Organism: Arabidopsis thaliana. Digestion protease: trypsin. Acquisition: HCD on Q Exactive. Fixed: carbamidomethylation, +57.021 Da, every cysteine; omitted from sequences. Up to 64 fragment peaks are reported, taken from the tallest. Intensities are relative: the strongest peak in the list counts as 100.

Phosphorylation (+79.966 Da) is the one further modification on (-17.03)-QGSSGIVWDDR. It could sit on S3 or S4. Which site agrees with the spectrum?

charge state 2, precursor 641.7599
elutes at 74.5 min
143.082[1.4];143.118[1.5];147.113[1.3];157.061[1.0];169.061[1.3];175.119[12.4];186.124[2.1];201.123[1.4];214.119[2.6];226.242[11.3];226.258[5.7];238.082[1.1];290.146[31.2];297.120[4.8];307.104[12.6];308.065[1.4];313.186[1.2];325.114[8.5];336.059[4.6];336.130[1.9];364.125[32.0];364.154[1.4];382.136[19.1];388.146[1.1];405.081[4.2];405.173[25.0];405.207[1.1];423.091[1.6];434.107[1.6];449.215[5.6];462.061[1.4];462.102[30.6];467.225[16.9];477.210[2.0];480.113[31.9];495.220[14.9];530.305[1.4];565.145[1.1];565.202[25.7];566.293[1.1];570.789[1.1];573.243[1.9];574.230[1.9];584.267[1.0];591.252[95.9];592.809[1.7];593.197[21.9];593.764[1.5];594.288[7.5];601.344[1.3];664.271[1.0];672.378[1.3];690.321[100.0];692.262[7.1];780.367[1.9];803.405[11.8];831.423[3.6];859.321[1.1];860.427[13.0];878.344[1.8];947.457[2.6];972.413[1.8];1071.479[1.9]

The answer is S3, corresponding to (-17.03)-QGS(+79.97)SGIVWDDR. Evidence: b3 at 336.059 and y8 at 947.457. Fits S3. Does not fit S4.

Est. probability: 99%
Peaks accounted for: 169.061 -> b2 | 175.119 -> y1 | 238.082 -> b3-H3PO4 | 290.146 -> y2 | 308.065 -> a3 | 325.114 -> b4-H3PO4 | 336.059 -> b3 | 382.136 -> b5-H3PO4 | 388.146 -> y3-NH3 | 405.081 -> b4-H2O | 405.173 -> y3 | 423.091 -> b4 | 462.102 -> b5-H2O | 480.113 -> b5 | 495.220 -> b6-H3PO4 | 565.202 -> a6 | 573.243 -> y4-H2O | 574.230 -> y4-NH3 | 591.252 -> y4 | 593.197 -> b6 | 594.288 -> b7-H3PO4 | 664.271 -> a7 | 690.321 -> y5 | 692.262 -> b7 | 780.367 -> b8-H3PO4 | 803.405 -> y6 | 860.427 -> y7 | 878.344 -> b8 | 947.457 -> y8